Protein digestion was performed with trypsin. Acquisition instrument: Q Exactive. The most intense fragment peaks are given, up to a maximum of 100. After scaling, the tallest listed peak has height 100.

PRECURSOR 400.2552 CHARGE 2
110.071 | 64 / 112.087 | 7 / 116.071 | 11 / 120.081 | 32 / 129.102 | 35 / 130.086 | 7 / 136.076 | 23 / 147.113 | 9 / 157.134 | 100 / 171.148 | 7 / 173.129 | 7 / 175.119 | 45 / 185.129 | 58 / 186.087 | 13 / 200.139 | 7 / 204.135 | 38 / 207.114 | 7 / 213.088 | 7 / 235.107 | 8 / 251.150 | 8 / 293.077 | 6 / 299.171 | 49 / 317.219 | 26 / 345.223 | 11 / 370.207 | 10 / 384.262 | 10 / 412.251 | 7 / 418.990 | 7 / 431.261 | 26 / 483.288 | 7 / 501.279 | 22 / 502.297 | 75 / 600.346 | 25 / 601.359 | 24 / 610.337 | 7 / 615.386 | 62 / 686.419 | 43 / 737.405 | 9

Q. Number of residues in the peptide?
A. Number of residues: 8.

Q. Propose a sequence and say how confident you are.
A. LAIANIGK
Confidence: confident

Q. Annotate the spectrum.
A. 129.10 -> y1-H2O | 130.09 -> y1-NH3 | 147.11 -> y1 | 157.13 -> a2 | 185.13 -> b2 | 186.09 -> internal AN | 204.14 -> y2 | 299.17 -> internal IAN | 317.22 -> y3 | 370.21 -> internal AIAN | 431.26 -> y4 | 483.29 -> b5 | 502.30 -> y5 | 615.39 -> y6 | 686.42 -> y7

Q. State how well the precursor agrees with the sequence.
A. Theory gives m/z 400.2554; the error is then -0.6 ppm.